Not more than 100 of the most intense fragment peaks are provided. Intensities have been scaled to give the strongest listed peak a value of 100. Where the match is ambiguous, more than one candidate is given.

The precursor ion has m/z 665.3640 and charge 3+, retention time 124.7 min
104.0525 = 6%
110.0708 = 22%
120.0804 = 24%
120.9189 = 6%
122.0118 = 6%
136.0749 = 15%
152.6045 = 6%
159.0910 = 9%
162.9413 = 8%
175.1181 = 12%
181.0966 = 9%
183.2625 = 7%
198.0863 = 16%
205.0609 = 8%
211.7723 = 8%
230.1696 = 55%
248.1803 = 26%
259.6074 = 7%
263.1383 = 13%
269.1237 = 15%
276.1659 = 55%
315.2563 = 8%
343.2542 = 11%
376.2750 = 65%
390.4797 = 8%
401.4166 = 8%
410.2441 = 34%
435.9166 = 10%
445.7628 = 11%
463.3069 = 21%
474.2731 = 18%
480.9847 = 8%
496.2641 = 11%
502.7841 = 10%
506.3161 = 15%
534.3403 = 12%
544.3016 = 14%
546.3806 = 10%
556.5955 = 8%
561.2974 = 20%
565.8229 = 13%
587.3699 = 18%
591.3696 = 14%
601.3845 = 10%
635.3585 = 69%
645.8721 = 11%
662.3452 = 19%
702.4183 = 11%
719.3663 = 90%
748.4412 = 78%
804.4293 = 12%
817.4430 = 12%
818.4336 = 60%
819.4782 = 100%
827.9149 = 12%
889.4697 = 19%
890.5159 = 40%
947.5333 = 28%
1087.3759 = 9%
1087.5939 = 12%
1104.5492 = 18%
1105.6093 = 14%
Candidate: [TMT6plex]-IYELAAGGTAVGTGLN[Deamidated]TR (high, 98%)
Calculated mass: 1993.0683 Da
Precursor error: +0.9 ppm
Explained intensity: 55%
Bonds covered: 14 of 17
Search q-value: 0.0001
Protein match: Fumarate hydratase, mitochondrial (FH, A0ABI7WHS5)
Taxon: Felis catus
Fragment matches:
136.0749,imm Y
175.1181,y1
230.1696,intact tag
276.1659,y2
315.2563,a1
343.2542,b1
506.3161,b2
561.2974,y5
635.3585,b3
662.3452,y6
719.3663,y7
748.4412,b4
818.4336,y8
819.4782,b5
889.4697,y9
890.5159,b6
947.5333,b7
1087.5939,b9-H2O
1105.6093,b9

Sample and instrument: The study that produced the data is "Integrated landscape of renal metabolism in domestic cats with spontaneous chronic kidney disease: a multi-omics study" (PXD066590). Sample source (organism): Felis catus. Sample conditions: material: kidney cortex. The digesting enzyme was trypsin. What were the spectra measured on? Orbitrap Fusion Lumos.